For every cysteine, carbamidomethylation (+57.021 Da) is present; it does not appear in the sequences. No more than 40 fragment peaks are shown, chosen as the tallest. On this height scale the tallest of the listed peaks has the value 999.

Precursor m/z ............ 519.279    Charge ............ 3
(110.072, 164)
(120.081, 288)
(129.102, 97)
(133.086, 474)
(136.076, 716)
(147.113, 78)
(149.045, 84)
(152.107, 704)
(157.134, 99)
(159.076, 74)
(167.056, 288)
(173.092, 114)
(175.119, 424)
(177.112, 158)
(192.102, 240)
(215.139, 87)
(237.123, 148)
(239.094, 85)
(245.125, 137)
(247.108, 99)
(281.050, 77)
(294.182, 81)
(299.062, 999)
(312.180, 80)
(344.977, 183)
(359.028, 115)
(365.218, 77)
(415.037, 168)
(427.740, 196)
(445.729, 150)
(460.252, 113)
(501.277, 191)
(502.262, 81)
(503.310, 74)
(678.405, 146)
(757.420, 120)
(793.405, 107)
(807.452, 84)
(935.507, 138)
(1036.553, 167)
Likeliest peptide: YTAAITGAEGK(cr)IHR (strong)
Mods: crotonylation on K11
Calculated mass: 1554.8154 Da
Matched intensity: 28%
Bond coverage: 6 of 13
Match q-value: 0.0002
Taxon: Escherichia coli
Order not shown by the fragments: Y1-I5, G7-A8, G10-I12
Annotated peaks:
ion	m/z
Imm-H	110.07
Imm-Y	136.08
y_1	175.12
a_2	237.12
b_2-H2O	247.11
y_2	312.18
b_5-H2O	502.26
y_5	678.41
y_6	807.45
y_8	935.51
y_9	1036.55

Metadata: Organism of origin: Escherichia coli. Experimental condition: material: whole-cell protein; genotype: wild type; extract: crotonyl-lysine peptide enrichment. The proteins were cleaved with trypsin. Precursors were fragmented using HCD; instrument: Q Exactive.